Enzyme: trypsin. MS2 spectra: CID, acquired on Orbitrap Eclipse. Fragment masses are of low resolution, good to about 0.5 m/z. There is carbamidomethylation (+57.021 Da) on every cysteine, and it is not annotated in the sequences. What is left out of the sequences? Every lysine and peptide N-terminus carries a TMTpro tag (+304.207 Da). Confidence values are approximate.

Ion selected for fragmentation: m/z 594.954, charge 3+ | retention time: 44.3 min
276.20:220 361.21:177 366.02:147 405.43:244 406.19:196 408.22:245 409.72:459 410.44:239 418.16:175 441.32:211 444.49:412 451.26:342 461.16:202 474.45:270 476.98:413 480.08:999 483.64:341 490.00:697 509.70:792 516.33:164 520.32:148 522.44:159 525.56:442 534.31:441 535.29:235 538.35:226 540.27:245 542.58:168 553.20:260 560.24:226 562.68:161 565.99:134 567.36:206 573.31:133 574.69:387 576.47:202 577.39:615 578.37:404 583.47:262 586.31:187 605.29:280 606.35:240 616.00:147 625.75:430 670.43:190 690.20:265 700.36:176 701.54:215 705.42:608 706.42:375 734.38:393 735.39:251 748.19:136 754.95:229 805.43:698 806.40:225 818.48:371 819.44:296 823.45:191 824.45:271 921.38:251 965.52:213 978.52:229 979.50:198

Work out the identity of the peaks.
276.20 → y_2 +TR
534.31 → y_4 +EE
605.29 → y_5 +A
734.38 → y_6 +E
805.43 → y_7 +A
965.52 → y_8 +C
483.64 → y_8 2+
576.47 → b_3 +AEA
705.42 → b_4 +E
818.48 → b_5 +L
978.52 → b_6 +C
490.00 → b_6 2+
525.56 → b_7 2+ +A
625.75 → b_9 2+ +EA
516.33 → y_4-H2O or b_7-H2O 2+
806.40 → y_7 M+1

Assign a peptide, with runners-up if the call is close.
AEAELCAEAEETR
Assignment confidence: 99%
Close rivals: -

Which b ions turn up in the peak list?
b3, b4, b5, b6, b7 and b9.

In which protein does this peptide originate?
Myosin-14 (MYH14, Q7Z406), residues 915 to 927.